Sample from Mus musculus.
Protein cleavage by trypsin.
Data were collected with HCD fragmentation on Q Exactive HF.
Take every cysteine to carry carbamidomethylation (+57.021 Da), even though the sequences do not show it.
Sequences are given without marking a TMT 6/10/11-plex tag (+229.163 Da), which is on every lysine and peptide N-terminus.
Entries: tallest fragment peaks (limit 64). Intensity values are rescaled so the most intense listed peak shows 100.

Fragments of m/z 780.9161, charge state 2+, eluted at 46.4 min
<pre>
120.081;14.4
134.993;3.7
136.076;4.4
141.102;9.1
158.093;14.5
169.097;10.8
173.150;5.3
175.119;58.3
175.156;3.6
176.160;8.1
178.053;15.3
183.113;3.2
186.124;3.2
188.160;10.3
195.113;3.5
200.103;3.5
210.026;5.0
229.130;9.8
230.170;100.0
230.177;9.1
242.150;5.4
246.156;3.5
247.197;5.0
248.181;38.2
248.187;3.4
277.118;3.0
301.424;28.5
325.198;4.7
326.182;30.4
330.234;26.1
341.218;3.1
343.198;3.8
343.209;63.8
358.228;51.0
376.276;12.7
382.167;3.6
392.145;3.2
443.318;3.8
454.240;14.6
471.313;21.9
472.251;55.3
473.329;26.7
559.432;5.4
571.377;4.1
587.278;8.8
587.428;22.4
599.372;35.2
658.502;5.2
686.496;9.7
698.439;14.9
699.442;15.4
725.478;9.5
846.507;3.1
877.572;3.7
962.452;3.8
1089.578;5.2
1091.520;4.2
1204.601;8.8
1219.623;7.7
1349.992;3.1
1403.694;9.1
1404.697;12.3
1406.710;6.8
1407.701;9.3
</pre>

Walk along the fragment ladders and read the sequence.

The precursor m/z of 780.9161 at charge 2+ translates to a neutral mass of 1559.818 Da.

y series, C-terminal end first, starting from the mass of water plus a proton (19.018):
y1 175.119: +156.101 = R
y2 246.156: +71.037 = A
y3 343.209: +97.053 = P
y4 472.251: +129.042 = E
y5 587.278: +115.027 = D
y(n) 962.452: +375.174 = unidentified residues
Gap from the last y ion to MH+: 598.37 = unidentified residues

b ladder from the N-terminus, baseline proton = 1.007:
b1 358.228: +357.221 = Q with the terminal +229.16
b2 471.313: +113.085 = L/I
b3 599.372: +128.059 = Q
b4 698.439: +99.067 = V
b(n) 1089.578: +391.139 = unidentified residues

The complement of y 587.278 lies 276.12 from b 698.439: possibly E + F (order not shown)

So far the sequence reads QLQV[gap 276.12]DEPAR, with masses in place of the unread parts. Each L may be isoleucine.

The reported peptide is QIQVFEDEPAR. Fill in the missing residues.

276.12: FE, 276.111 by calculation
Its calculated mass is 1559.815 Da, and the precursor gives 1559.818.

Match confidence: 99%
Peak labels: 120.081 [Imm-F] | 141.102 [int. PA-CO] | 158.093 [y1-NH3] | 169.097 [int. PA] | 175.119 [y1] | 229.130 [y2-NH3] | 230.170 [tag ion] | 242.150 [int. IQ] | 246.156 [y2] | 277.118 [int. FE] | 325.198 [y3-H2O] | 326.182 [y3-NH3] | 330.234 [a1] | 341.218 [int. IQV] | 343.209 [y3] | 358.228 [b1] | 392.145 [int. FED] | 443.318 [a2] | 454.240 [y4-H2O] | 471.313 [b2] | 472.251 [y4] | 571.377 [a3] | 587.278 [y5] | 599.372 [b3] | 698.439 [b4] | 962.452 [y8] | 1089.578 [b7]